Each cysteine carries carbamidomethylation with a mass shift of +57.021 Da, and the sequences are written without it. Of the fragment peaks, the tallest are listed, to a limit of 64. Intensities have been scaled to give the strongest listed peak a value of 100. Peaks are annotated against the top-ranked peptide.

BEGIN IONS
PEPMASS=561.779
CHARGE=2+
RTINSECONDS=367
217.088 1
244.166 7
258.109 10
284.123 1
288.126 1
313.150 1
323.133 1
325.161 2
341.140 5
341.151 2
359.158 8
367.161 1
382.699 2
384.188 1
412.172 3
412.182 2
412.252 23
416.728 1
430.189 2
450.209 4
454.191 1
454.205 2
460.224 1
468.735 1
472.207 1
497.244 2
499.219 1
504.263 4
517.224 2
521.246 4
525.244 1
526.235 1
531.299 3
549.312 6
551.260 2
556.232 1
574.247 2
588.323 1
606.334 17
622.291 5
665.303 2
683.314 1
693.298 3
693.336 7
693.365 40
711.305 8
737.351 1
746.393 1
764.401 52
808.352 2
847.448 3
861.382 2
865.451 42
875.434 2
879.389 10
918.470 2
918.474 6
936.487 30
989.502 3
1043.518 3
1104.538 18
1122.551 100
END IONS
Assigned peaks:
m/z 244.166: y2 +PK
m/z 412.252: y4 +PA
m/z 549.312: y5 +H
m/z 606.334: y6 +G
m/z 693.365: y7 +S
m/z 764.401: y8 +A
m/z 382.699: y8^2+
m/z 865.451: y9 +T
m/z 936.487: y10 +A
m/z 504.263: y11^2+ +A
m/z 258.109: b3 +DAA
m/z 359.158: b4 +T
m/z 430.189: b5 +A
m/z 517.224: b6 +S
m/z 574.247: b7 +G
m/z 711.305: b8 +H
m/z 808.352: b9 +P
m/z 879.389: b10 +A
m/z 746.393: y8-H2O
m/z 847.448: y9-H2O
m/z 918.474: y10-H2O
m/z 989.502: y11-H2O
m/z 341.151: b4-H2O
m/z 412.182: b5-H2O
m/z 499.219: b6-H2O
m/z 556.232: b7-H2O
m/z 693.298: b8-H2O
m/z 861.382: b10-H2O
m/z 1122.551: precursor
Potential peptides:
* DAATASGHPAPK (confident)
Elemental formula: C47H75N15O17
Bond coverage: 10 of 11
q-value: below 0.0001
Species: Akkermansia muciniphila
Neutral mass: 1121.543 Da
Stretches of unproven order: P11-K12

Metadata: The sample was taken from Akkermansia muciniphila ATCC BAA-835. The sample: strain: ATCC BAA-835; treatment: monoculture; medium: BHI base medium; material: cell pellet; time: 24 h. Proteins were proteolysed with trypsin. Instrument of acquisition: timsTOF Pro.